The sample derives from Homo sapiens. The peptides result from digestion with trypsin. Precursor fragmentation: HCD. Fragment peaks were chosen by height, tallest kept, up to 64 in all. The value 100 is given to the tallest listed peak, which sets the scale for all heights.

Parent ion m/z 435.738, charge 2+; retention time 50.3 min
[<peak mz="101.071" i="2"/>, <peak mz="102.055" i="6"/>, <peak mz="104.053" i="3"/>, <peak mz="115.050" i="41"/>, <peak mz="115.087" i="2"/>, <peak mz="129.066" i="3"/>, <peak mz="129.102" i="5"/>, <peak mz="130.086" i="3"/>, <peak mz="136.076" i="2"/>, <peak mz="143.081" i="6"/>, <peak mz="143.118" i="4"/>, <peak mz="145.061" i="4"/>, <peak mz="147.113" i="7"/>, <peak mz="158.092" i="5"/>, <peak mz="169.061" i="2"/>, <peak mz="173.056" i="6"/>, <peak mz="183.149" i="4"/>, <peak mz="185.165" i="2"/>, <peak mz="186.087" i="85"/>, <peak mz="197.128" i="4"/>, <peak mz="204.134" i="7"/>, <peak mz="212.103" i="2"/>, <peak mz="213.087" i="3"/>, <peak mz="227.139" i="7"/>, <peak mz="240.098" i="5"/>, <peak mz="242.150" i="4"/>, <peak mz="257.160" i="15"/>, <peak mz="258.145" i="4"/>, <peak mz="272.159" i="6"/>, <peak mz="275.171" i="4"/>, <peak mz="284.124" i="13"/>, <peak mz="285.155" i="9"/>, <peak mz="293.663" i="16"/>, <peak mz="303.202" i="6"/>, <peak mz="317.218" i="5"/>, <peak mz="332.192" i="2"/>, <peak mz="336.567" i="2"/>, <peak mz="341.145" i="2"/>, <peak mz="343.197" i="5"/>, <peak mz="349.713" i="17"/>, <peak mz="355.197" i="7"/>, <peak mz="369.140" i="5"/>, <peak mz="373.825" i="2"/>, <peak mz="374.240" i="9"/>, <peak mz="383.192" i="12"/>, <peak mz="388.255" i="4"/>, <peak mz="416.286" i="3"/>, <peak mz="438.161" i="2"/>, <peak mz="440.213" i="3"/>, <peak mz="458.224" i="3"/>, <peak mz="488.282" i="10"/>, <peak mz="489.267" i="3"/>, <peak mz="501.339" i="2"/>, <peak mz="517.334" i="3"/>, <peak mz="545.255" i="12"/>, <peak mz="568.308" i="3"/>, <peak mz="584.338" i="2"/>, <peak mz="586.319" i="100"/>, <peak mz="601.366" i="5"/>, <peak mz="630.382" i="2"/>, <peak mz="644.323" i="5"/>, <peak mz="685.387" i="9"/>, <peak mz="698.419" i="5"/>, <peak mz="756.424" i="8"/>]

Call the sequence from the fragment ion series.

Charge 2+ and m/z 435.738 put the neutral mass of the precursor at 869.461 Da.

y ions: C-terminus first, starting mass water plus a proton (19.018):
y1 147.113: +128.095 = K
y2 204.134: +57.021 = G
y3 303.202: +99.068 = V
y4 374.240: +71.038 = A
y5 489.267: +115.027 = D
y6 586.319: +97.052 = P
y7 685.387: +99.068 = V
y8 756.424: +71.037 = A
Last y ion to MH+: 114.04 = perhaps N, or G + G

b series read N-terminus first; origin at a proton (1.007):
b(n) 115.050: +114.043 = perhaps N, or G + G
b(n) 186.087: +71.037 = A
b(n) 285.155: +99.068 = V

Reading, N- to C-terminus: [gap 114.043]AVPDAVGK (unresolved stretches are given as masses).

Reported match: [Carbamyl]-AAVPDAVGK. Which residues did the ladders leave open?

114.043: [Carbamyl]-A, 114.043 by calculation
Its calculated mass is 869.461 Da, and the precursor gives 869.461.

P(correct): 99%
Ions assigned: b1 115.050 | y1-H2O 129.102 | y1-NH3 130.086 | y1 147.113 | a2 158.092 | b2 186.087 | internal-VP 197.128 | y2 204.134 | internal-PD 213.087 | a3 257.160 | internal-PDA 284.124 | b3 285.155 | y6(2+) 293.663 | y3 303.202 | y7(2+) 343.197 | y4 374.240 | internal-AVPD 383.192 | internal-PDAVG 440.213 | y5 489.267 | y6-H2O 568.308 | y6 586.319 | y7 685.387 | y8 756.424